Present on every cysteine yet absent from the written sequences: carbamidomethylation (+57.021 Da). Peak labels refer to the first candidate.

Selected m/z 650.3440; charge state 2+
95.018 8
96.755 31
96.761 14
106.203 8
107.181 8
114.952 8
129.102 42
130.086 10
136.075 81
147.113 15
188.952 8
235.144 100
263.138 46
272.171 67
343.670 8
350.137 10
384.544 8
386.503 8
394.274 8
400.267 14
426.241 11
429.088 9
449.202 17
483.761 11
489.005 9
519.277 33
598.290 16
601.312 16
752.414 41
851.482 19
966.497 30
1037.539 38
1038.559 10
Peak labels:
y2 272.171
y3 400.267
y6 752.414
y7 851.482
y7 2+ 426.241
y8 2+ 483.761
y9 1037.539
y9 2+ 519.277
b2 263.138
b4 449.202
a2 235.144
YAD internal 350.137
immonium Y 136.075
Proposed peptide: VYADVNTHKPR 99%
Mods: none | Molecular formula: C57H90N18O17 | Calculated mass: 1298.6731 Da | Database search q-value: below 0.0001 | Neutral mass: 1298.673 Da

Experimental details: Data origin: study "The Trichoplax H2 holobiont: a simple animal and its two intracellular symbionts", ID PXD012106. Organism(s): Trichoplax sp. H2. The sample: material: whole animals. Protein cleavage by trypsin. MS instrument: Q Exactive | fragmentation: HCD.